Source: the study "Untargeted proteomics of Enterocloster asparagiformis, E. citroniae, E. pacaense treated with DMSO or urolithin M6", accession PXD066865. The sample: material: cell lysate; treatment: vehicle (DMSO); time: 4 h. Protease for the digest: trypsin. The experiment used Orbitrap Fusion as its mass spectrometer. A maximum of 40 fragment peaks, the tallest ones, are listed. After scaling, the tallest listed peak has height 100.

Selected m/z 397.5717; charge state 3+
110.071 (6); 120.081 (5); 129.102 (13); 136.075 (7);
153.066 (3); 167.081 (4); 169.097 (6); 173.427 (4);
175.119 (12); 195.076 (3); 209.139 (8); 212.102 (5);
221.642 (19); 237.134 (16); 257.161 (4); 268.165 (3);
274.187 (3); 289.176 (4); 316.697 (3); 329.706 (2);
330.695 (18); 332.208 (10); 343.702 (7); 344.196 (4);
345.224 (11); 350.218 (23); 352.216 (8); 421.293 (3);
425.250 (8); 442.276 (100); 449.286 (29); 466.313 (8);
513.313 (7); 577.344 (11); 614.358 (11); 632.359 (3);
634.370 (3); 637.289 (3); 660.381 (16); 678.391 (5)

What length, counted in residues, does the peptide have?
11 residues long.

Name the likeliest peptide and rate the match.
* HVIVQTAPAVR | firm

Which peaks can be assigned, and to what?
442.276,y4
449.286,b4
350.218,b3
221.642,y4++
330.695,b6-H2O++
237.134,b2
660.381,b6-H2O
175.119,y1
577.344,b5
345.224,y3
614.358,y6
332.208,b3-H2O
425.250,y4-NH3
209.139,a2
513.313,y5
110.071,immonium H
169.097,internal AP
678.391,b6
289.176,b5++
257.161,y5++
274.187,y2
268.165,internal PAV
421.293,a4

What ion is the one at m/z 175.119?
Assignment for m/z 175.119: y1, i.e. the last residue (R), charge 1+.

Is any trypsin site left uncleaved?
Missed cleavages: none.

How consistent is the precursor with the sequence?
The m/z calculates to 397.5717, so the error is +0.1 ppm.